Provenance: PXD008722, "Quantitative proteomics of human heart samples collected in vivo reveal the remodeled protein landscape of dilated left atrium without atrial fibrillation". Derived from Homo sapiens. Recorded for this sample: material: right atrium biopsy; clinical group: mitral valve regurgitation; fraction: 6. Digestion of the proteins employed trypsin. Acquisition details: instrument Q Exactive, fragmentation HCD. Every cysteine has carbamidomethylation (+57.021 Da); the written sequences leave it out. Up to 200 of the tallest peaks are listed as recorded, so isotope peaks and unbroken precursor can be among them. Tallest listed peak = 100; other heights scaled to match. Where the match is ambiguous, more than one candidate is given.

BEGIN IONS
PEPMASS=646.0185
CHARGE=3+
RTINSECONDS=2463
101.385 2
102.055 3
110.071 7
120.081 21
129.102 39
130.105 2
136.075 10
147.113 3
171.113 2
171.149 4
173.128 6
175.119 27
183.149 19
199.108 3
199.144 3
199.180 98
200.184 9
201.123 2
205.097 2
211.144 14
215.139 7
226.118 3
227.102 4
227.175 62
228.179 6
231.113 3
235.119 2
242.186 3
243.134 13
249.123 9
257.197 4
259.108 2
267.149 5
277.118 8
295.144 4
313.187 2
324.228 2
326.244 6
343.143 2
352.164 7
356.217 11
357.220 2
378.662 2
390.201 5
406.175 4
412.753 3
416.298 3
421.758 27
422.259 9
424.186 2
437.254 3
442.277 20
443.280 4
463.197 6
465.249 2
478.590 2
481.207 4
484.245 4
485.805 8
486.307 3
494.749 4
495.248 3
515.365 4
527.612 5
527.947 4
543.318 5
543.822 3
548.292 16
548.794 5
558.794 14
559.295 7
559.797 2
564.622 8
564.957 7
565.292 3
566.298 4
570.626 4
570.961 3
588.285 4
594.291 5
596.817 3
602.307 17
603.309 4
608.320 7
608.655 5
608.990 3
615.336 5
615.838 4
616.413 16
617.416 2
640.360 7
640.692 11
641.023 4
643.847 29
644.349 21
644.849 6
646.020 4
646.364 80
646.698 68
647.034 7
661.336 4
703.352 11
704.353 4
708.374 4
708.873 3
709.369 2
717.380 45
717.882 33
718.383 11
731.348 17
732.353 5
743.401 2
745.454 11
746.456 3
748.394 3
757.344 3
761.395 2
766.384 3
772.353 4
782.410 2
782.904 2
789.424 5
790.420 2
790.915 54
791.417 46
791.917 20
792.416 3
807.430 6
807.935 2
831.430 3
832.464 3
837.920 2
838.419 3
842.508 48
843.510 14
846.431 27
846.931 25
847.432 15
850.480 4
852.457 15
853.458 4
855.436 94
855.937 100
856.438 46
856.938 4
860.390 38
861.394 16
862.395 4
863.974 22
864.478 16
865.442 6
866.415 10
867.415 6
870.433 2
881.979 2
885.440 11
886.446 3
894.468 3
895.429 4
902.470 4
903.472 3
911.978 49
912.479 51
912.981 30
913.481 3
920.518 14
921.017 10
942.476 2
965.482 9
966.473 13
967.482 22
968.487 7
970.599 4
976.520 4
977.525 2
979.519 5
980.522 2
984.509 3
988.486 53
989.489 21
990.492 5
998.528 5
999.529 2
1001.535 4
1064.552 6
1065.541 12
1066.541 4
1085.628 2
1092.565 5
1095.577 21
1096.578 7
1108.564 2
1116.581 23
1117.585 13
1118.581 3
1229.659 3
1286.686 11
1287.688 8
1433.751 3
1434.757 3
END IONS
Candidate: ILEFFGLKKEECPAVR
Estimated confidence: high
Alternatives: nothing close
Mods: only the fixed ones; Calculated mass: 1935.0288 Da; Mass error: +2.5 ppm; Source protein: Protein disulfide-isomerase (P4HB, P07237); Species: Homo sapiens; Measured neutral mass: 1935.034 Da; Order taken from the database: P13-V15
Peak annotations: immonium E (102.055), immonium F (120.081), internal-GL (171.113), y1 (175.119), a2 (199.180), a2 13C (200.184), internal-FG (205.097), internal-LE-CO (215.139), b2 (227.175), b2 13C (228.179), internal-LK (242.186), internal-LE (243.134), internal-EF-CO (249.123), internal-KK (257.197), internal-EF-H2O (259.108), internal-FF-CO (267.149), internal-EF (277.118), internal-FF (295.144), internal-FFG (352.164), b3 (356.217), b3 13C (357.220), internal-LEF (390.201), internal-EFF-H2O (406.175), internal-EFF (424.186), y4 (442.277), y4 13C (443.280), internal-FFGL (465.249), internal-EFFG (481.207), y8++ (494.749), y8++ 13C (495.248), y13+++ (527.612), y13+++ 13C (527.947), y9++ (558.794), y9++ 13C (559.295), y9++ 13C2 (559.797), y14+++ (570.626), y14+++ 13C (570.961), y5 (602.307), y5 13C (603.309), y15+++ (608.320), y15+++ 13C (608.655), y15+++ 13C2 (608.990), y10++ (615.336), y10++ 13C (615.838), y11++ (643.847), y11++ 13C (644.349), y11++ 13C2 (644.849), precursor+++ (646.020), y12-H2O++ (708.374), y12-H2O++ 13C (708.873), y12-H2O++ 13C2 (709.369), y12++ (717.380), y12++ 13C (717.882), y12++ 13C2 (718.383), y6 (731.348), y6 13C (732.353), y13++ (790.915), y13++ 13C (791.417), y13++ 13C2 (791.917), y13++ 13C3 (792.416), y14-H2O++ (846.431), y14-H2O++ 13C (846.931), y14-H2O++ 13C2 (847.432), y14++ (855.436), y14++ 13C (855.937), y14++ 13C2 (856.438), y14++ 13C3 (856.938), y7 (860.390), y7 13C (861.394), y7 13C2 (862.395), y15++ (911.978), y15++ 13C (912.479), y15++ 13C2 (912.981), y15++ 13C3 (913.481), y8 (988.486), y8 13C (989.489), y8 13C2 (990.492), y9 (1116.581), y9 13C (1117.585), y9 13C2 (1118.581), y10 (1229.659), y11 (1286.686), y11 13C (1287.688), y12 (1433.751), y12 13C (1434.757)